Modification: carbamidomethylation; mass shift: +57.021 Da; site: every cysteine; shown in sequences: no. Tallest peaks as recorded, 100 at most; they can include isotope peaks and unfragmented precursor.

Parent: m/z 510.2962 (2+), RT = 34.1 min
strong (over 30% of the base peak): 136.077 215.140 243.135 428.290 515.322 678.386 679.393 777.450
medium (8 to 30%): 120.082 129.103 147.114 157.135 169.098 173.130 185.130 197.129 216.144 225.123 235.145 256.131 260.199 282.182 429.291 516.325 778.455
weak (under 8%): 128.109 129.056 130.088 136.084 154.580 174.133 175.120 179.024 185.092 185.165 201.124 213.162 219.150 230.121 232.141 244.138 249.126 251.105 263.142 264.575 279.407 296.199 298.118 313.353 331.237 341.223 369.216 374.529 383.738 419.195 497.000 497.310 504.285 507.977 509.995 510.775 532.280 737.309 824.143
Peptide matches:
1. ELVYSPAIK (99%)
Cleavages seen: 7 of 8
Taxon: Homo sapiens
Measured neutral mass: 1018.578 Da
Stretches of unproven order: E1-L2
Annotation:
y1 +K	147.114
y2 +I	260.199
y3 +A	331.237
y4 +P	428.290
y5 +S	515.322
y6 +Y	678.386
y7 +V	777.450
b2 +EL	243.135
y1-H2O	129.103
y1-NH3	130.088
y5-H2O	497.310
b2-H2O	225.123
a2	215.140
internal-AI-CO	157.135
internal-PA	169.098
internal-SP	185.092
internal-AI	185.130
internal-LV-CO	185.165
internal-LV	213.162
internal-VY-CO	235.145
internal-YS	251.105
internal-SPA	256.131
internal-VY	263.142
internal-PAI	282.182
internal-SPAI	369.216
internal-YSPA	419.195
immonium Y	136.077
a2 isotope	216.144
b2 isotope	244.138
y4 isotope	429.291
y5 isotope	516.325
y6 isotope	679.393
y7 isotope	778.455

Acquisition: The sample under study is from Homo sapiens. Fragmented by HCD.